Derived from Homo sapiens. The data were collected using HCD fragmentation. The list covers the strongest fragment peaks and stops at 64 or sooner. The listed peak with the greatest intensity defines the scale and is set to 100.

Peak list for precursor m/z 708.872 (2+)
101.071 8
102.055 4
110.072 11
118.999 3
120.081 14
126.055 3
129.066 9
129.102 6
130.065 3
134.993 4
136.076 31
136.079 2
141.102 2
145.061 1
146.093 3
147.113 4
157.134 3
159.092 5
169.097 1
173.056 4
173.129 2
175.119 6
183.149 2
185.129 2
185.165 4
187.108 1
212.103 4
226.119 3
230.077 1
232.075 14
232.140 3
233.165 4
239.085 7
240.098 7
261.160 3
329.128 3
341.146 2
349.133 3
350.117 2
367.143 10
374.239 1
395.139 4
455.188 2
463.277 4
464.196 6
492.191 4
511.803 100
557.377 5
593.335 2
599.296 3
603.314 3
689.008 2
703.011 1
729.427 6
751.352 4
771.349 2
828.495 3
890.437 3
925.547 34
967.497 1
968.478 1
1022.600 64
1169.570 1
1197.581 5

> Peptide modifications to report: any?
Yes, record carbamidomethylation on C2.

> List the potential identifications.
AC[+57.0215]YPPVGDLLVGR
Chance of being right: 99%

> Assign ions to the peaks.
- immonium Y, 136.076
- int(GD-28), 145.061
- int(GD), 173.056
- y1, 175.119
- b2, 232.075
- y2, 232.140
- a3, 367.143
- b3, 395.139
- y9^2, 463.277
- a4, 464.196
- b4, 492.191
- y10^2, 511.803
- y5, 557.377
- y11^2, 593.335
- y7, 729.427
- y8, 828.495
- y9, 925.547
- y10, 1022.600

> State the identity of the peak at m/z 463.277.
m/z 463.277 is y9^2: the last 9 residues (PVGDLLVGR), charge 2+.

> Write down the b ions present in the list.
b2, b3 and b4.